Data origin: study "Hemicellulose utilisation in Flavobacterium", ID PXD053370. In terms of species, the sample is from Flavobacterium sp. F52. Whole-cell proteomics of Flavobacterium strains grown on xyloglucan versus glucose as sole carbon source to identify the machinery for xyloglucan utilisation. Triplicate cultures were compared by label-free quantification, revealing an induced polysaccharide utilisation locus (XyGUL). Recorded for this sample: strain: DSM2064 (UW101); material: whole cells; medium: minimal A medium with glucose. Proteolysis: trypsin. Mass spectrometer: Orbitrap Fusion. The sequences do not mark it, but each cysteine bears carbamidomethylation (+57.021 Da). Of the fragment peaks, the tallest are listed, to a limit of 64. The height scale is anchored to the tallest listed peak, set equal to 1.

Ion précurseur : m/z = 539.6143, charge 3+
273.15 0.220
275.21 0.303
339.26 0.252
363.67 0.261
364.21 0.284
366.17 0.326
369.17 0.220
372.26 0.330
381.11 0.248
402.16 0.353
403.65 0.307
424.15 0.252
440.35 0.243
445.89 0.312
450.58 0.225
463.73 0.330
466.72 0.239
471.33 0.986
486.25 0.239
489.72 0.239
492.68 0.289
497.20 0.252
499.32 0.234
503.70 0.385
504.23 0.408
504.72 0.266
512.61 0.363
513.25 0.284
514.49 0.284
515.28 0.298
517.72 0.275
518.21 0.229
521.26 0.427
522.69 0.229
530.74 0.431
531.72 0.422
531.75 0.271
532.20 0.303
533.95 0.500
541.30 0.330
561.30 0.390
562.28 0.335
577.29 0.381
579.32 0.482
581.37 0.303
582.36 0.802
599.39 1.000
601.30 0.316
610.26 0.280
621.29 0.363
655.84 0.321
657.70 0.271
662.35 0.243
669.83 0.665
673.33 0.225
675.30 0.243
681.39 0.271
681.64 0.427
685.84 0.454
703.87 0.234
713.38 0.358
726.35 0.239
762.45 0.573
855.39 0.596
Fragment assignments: 372.26 y3 +KPK; 471.33 y4 +V; 599.39 y5 +Q; 762.45 y6 +Y; 601.30 y9^2 +YM(ox)E; 579.32 b5; 726.35 b6 +M(ox); 363.67 b6^2; 855.39 b7 +E; 582.36 y5-17; 685.84 y11-17^2; 561.30 b5-18; 562.28 b5-17; 662.35 b6-64; 533.95 precursor-17^3; 497.20 VSYM(ox) internal
Putative peptide: KTVSYM(ox)EYQVKPK
ID confidence: 0.99
PTMs: oxidation on M6
Chemical formula: C73H117N17O22S
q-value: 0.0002